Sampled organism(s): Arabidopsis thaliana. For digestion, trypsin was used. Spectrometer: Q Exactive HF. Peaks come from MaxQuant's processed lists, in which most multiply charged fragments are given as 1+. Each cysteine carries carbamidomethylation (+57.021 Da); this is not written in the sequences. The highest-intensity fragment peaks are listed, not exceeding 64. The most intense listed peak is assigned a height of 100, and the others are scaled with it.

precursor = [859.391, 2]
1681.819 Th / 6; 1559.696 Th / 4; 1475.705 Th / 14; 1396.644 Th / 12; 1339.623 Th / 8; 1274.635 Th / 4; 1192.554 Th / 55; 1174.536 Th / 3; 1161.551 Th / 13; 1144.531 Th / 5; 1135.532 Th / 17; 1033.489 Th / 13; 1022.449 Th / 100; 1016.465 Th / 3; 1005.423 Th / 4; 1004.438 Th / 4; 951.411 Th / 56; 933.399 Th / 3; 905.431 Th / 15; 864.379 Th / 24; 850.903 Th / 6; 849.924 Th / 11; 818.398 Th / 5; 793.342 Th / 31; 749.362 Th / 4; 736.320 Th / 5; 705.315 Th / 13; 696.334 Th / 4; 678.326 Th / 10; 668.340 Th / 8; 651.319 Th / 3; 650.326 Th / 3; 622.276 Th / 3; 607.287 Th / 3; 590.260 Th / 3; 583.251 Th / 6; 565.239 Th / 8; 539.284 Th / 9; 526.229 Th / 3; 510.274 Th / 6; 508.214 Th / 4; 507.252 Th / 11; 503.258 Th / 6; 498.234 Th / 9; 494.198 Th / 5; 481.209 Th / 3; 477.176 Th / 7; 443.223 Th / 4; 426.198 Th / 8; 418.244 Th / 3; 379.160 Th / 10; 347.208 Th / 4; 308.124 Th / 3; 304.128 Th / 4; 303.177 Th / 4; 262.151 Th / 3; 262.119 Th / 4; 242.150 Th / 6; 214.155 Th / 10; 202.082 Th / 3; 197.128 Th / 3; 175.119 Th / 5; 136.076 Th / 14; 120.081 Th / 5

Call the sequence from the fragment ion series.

Precursor: m/z 859.391; charge: 2+; neutral mass: 1716.767 Da.

y series, reading in from the C-terminus, initial value water plus a proton (19.018):
y1 175.119: +156.101 = R
y2 262.151: +87.032 = S
y? 507.252: +245.101 = a gap consistent with M + N
y? 622.276: +115.024 = D
y? 736.320: +114.044 = N
y? 793.342: +57.022 = G
y? 864.379: +71.037 = A
y? 951.411: +87.032 = S
y? 1022.449: +71.038 = A
y? 1135.532: +113.083 = L/I
y? 1192.554: +57.022 = G
y? 1339.623: +147.069 = F
y? 1396.644: +57.021 = G
y? 1559.696: +163.052 = Y
Remainder from the last y ion to MH+: 158.08 = a gap consistent with A + S, or G + T

b ions read from the N-terminal end; the starting point is a proton (1.007):
b? 379.160: +378.153 = a gap, not read here
b? 526.229: +147.069 = F
b? 583.251: +57.022 = G
b? 696.334: +113.083 = L/I

That gives (158.08 Da)YGFGLASAGND(245.101 Da)SR; these steps do not settle the rest. I and L are not distinguished.

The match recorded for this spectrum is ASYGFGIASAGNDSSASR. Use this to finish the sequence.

158.08: AS, 158.069 by calculation
245.101: SSA, 245.101 by calculation
Peptide mass: 1716.770 Da (calculated).

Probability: 99%
Peaks accounted for: 175.119 (y1 +R), 262.151 (y2 +S), 507.252 (y5 +SSA), 622.276 (y6 +D), 736.320 (y7 +N), 793.342 (y8 +G), 864.379 (y9 +A), 951.411 (y10 +S), 1022.449 (y11 +A), 1135.532 (y12 +I), 1192.554 (y13 +G), 1339.623 (y14 +F), 1396.644 (y15 +G), 1559.696 (y16 +Y), 379.160 (b4), 526.229 (b5 +F), 583.251 (b6 +G), 696.334 (b7 +I), 933.399 (y10-H2O), 1004.438 (y11-H2O), 1005.423 (y11-NH3), 1174.536 (y13-H2O), 304.128 (b3-H2O), 508.214 (b5-H2O), 565.239 (b6-H2O), 678.326 (b7-H2O), 749.362 (b8-H2O), 498.234 (a5), 668.340 (a7), 242.150 (int GIA), 262.119 (int GFG), 308.124 (int SYG), 120.081 (immonium F), 136.076 (immonium Y)